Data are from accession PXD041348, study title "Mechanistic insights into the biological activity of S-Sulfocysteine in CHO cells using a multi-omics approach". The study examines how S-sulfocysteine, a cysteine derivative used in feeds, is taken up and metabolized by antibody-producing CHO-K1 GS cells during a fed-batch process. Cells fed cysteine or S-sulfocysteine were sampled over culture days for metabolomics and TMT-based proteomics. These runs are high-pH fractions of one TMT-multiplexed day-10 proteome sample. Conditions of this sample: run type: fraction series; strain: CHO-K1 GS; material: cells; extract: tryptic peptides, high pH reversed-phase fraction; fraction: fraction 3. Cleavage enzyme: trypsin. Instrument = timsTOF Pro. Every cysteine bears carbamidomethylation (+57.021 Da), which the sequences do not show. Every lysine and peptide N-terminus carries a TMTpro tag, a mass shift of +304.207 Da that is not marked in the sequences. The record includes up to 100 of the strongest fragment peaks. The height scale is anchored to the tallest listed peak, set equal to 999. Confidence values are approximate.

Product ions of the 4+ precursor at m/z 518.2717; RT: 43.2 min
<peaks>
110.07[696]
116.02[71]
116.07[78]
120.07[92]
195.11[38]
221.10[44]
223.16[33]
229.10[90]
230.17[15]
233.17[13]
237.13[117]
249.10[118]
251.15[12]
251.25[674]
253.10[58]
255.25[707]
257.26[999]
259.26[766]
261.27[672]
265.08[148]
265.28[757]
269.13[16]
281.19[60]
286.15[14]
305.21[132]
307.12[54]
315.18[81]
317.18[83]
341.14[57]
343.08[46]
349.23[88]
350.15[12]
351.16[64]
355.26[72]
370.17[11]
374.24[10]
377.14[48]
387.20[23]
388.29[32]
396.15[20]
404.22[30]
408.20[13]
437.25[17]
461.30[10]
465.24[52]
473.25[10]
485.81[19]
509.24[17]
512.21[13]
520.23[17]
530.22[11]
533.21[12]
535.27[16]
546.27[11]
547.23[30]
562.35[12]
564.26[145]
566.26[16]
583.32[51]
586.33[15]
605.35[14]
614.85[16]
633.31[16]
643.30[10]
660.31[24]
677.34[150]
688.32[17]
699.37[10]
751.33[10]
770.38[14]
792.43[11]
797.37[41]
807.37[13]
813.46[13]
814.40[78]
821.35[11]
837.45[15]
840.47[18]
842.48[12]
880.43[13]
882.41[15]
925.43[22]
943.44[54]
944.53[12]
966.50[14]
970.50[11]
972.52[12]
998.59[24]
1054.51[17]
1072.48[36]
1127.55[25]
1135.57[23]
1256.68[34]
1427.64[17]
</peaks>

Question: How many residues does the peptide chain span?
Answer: It contains 11 residues.

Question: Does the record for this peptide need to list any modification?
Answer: Nope.

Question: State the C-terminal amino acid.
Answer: That is arginine (R).

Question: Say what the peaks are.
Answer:
m/z 404.22: y3
m/z 564.26: y4
m/z 677.34: y5
m/z 814.40: y6
m/z 943.44: y7
m/z 1072.48: y8
m/z 465.24: b1
m/z 998.59: b3
m/z 1256.68: b5
m/z 286.15: y2-NH3
m/z 387.20: y3-NH3
m/z 547.23: y4-NH3
m/z 660.31: y5-NH3
m/z 797.37: y6-NH3
m/z 925.43: y7-H2O
m/z 437.25: a1
m/z 110.07: imm(H)
m/z 305.21: cleaved tag

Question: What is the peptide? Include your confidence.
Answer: CTKEEHLCTQR, probability 99%

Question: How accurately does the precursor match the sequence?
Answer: -3.2 ppm, based on a calculated m/z of 518.2734.